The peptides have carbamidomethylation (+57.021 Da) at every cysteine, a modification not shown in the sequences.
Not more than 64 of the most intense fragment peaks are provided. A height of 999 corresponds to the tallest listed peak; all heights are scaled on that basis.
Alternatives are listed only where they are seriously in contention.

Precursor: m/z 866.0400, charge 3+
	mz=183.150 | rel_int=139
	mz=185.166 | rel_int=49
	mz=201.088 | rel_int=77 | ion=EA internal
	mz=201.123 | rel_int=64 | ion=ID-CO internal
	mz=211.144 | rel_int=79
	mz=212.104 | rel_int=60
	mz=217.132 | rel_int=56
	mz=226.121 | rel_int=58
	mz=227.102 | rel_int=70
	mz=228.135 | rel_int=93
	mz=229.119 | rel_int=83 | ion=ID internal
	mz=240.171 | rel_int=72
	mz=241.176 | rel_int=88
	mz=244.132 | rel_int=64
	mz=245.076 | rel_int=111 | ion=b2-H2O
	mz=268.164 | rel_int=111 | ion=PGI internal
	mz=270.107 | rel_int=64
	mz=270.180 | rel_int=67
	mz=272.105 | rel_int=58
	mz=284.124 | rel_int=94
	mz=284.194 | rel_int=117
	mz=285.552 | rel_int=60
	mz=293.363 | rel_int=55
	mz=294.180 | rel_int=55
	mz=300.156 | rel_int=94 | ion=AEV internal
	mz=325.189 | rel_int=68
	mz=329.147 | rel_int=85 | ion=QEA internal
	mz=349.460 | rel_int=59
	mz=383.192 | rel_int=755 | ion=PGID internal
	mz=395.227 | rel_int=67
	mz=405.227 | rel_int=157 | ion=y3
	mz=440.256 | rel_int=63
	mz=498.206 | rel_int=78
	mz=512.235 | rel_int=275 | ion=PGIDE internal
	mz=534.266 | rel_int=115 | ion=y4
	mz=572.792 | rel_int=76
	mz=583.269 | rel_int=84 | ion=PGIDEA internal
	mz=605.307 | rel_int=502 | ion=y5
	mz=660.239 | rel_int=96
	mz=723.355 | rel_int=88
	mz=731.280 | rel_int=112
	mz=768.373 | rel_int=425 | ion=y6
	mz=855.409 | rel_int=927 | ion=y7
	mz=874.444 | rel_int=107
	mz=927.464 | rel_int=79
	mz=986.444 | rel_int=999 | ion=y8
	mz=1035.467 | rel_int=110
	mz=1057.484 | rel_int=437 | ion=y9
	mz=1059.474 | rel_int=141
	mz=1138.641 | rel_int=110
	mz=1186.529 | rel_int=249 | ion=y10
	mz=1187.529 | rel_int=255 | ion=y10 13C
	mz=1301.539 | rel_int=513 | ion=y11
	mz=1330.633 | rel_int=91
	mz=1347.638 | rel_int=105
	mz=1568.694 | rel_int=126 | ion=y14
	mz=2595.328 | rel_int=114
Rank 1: MMQEAMSAFPGIDEAMSYAEVMR isolated at M+1
How sure: high, 90%
PTMs: none
Monoisotopic mass: 2594.0984 Da
Intensity explained: 69%
Bond coverage: 10 of 22
From protein: ATPase GET3 (GET3, O43681)
Residues the ladder does not order: M1-F9, P10-I12, V21-R23

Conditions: The sample is from Homo sapiens. Recorded for this sample: material: colon mucosa biopsy (sigmoid); clinical group: healthy control; method: nanoLC C18, Q Exactive Plus, positive DDA, label-free. Peptides were generated by digestion with trypsin. The data were collected using HCD fragmentation.